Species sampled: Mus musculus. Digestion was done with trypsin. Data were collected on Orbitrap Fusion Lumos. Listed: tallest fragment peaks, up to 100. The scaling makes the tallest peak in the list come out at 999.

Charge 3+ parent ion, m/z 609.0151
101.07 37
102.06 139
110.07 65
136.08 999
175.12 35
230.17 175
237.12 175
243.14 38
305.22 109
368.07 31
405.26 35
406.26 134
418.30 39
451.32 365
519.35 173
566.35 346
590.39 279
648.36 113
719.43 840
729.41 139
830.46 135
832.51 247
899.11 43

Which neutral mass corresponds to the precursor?
The m/z less the proton mass (1.00728), all multiplied by 3, is 1824.023 Da.

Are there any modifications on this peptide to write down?
Yes, list a TMTpro tag on the N-terminus and a TMTpro tag on K10.

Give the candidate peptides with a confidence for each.
(+304.21)-TLAELYTYDK(+304.21)
Reliability: 99%

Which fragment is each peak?
136.08  imm. Y
719.43  b4
451.32  y1
566.35  y2
590.39  b3
832.51  b5
519.35  b2
102.06  imm. E
729.41  y3
830.46  y4
406.26  b1
305.22  tag ion

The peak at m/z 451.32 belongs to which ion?
m/z 451.32 corresponds to y1, i.e. the last residue (K), charge 1+.

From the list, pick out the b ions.
b1, b2, b3, b4 and b5.

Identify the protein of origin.
Vacuolar protein sorting-associated protein 41 homolog (Vps41, Q5KU39), residues 512 to 521.